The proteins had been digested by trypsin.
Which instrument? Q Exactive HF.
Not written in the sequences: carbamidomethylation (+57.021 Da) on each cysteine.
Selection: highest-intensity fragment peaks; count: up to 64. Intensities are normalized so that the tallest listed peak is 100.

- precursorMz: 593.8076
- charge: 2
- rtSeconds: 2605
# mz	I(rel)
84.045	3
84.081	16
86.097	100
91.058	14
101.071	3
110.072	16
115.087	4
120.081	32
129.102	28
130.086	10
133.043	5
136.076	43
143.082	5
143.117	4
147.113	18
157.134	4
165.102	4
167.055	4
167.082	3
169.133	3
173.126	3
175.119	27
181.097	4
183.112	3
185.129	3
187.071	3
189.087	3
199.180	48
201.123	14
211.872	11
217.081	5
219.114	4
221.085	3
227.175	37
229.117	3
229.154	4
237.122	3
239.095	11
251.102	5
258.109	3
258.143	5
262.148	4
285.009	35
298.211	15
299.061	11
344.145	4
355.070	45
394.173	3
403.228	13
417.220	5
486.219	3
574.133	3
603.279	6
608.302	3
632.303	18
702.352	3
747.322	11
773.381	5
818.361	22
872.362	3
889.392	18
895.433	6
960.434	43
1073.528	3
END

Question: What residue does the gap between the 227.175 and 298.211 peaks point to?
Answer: The step is 71.036; alanine (A) has residue mass 71.037 and matches it.

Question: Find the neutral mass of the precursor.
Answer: 1185.601 Da, the result of (m/z minus 1.00728) times 2.

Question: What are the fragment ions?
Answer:
86.097  imm(L/I)
199.180  a2
960.434  y9
227.175  b2
175.119  y1
818.361  y7
632.303  y5
889.392  y8
298.211  b3
201.123  int. VE-CO
403.228  y3
747.322  y6
143.082  int. AA
115.087  int. AA-CO
157.134  int. LA-CO
344.145  int. DVE
229.117  int. VE
84.045  imm(E-H2O)
187.071  int. AD
258.109  int. AAD
185.129  int. LA
1073.528  y10
872.362  y8-NH3

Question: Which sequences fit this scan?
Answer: LLAAADNDVER, probability 0.99

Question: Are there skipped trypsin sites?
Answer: None present.

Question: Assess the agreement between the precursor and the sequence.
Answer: m/z calculated: 593.8068. Resulting error: +1.4 ppm.

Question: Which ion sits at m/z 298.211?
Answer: m/z 298.211 is assigned as b3, that is, the first 3 residues (LLA), charge 1+.